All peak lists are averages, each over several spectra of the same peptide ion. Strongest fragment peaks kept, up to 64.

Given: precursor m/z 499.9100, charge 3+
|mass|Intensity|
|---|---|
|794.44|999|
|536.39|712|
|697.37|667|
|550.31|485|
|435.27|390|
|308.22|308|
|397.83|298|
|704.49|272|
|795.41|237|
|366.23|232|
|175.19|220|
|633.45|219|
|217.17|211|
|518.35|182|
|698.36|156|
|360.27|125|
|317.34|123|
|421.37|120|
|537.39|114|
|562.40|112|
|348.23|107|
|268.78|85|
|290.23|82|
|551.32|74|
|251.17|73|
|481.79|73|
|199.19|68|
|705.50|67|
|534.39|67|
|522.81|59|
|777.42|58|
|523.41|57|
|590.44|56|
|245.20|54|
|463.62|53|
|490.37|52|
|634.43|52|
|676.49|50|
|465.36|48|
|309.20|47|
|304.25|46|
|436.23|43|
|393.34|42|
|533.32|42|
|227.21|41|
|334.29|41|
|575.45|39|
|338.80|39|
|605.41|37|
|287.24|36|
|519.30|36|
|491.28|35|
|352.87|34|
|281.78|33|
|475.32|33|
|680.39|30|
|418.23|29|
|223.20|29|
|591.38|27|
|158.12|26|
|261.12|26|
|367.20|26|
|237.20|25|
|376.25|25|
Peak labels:
y1+ +R 175.19
y2+ +E 304.25
y3+ +M 435.27
y4+ +D 550.31
y5+ +F 697.37
y6+ +P 794.44
y6++ 397.83
y8++ +PA 481.79
b3+ +AVH 308.22
b4+ +L 421.37
b5+ +D 536.39
b5++ 268.78
b6+ +P 633.45
b6++ 317.34
b7+ +A 704.49
b7++ 352.87
y2-NH3+ 287.24
y3-NH3+ 418.23
y4-NH3+ 533.32
y5-NH3+ 680.39
b3-H2O+ 290.23
b5-H2O+ 518.35
y3+ isotope 436.23
b5-H2O+ isotope 519.30
b5+ isotope 537.39
y4+ isotope 551.32
b6+ isotope 634.43
y5+ isotope 698.36
b7+ isotope 705.50
y6+ isotope 795.41
Proposed sequence: AVHLDPAPFDMER 99%
PTMs: none | Molecular formula: C66H100N18O20S | Monoisotopic mass: 1496.7082 Da | Bond coverage: 10 of 12 | Order taken from the database: A1-H3

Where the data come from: Taxonomy: Zea mays. The spectra were recorded with HCD fragmentation. Expect fragment mass errors of up to 0.5 m/z.